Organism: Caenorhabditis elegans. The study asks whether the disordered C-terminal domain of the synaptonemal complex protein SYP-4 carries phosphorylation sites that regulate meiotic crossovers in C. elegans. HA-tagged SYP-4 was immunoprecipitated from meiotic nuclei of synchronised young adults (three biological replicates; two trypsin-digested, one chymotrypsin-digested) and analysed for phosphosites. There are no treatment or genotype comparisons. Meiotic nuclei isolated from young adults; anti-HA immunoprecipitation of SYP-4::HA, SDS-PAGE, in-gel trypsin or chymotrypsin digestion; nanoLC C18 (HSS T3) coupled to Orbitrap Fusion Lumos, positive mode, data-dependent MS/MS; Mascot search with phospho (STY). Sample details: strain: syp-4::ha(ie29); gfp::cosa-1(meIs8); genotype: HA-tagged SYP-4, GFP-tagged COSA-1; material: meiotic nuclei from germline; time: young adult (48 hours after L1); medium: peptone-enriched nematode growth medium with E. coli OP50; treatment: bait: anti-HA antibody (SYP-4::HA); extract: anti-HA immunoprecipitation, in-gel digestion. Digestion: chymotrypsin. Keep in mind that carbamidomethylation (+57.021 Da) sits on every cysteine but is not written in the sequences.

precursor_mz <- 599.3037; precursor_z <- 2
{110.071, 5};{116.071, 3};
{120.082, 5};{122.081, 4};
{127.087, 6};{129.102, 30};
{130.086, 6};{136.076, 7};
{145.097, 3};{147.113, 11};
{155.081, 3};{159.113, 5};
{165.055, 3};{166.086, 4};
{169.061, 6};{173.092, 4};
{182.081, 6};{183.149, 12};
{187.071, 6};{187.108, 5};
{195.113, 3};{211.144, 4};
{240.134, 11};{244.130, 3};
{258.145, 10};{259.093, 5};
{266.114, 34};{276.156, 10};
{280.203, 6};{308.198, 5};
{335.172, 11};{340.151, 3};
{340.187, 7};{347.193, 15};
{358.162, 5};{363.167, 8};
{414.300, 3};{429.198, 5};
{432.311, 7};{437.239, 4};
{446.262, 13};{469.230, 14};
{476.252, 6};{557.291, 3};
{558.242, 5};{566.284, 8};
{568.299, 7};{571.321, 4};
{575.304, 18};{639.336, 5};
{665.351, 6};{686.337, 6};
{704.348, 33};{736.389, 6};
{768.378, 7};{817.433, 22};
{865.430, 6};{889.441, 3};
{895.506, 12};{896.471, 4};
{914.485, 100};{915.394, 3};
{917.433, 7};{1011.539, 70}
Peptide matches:
- EGPPIEEVAEK	0.99
Mods: none; Precursor error: +0.3 ppm; Intensity explained: 77%; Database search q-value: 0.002; Protein's organism: Caenorhabditis elegans
Ions assigned: 127.087 = int(GP-28) | 129.102 = y1-18 | 130.086 = y1-17 | 147.113 = y1 | 155.081 = int(GP) | 169.061 = b2-18 | 183.149 = int(PI-28) | 187.071 = b2 | 195.113 = int(PP) | 211.144 = int(PI) | 258.145 = y2-18 | 259.093 = int(EE) | 266.114 = b3-18 | 276.156 = y2 | 308.198 = int(PPI) | 340.151 = int(EEV-18) | 340.187 = int(PIE) | 347.193 = y3 | 358.162 = int(EEV) | 363.167 = b4-18 | 429.198 = int(EEVA) | 437.239 = int(PPIE) | 446.262 = y4 | 469.230 = int(PIEE) | 476.252 = b5-18 | 557.291 = y5-18 | 566.284 = int(PPIEE) | 568.299 = int(PIEEV) | 575.304 = y5 | 639.336 = int(PIEEVA) | 665.351 = int(PPIEEV) | 686.337 = y6-18 | 704.348 = y6 | 817.433 = y7 | 896.471 = y8-18 | 914.485 = y8 | 1011.539 = y9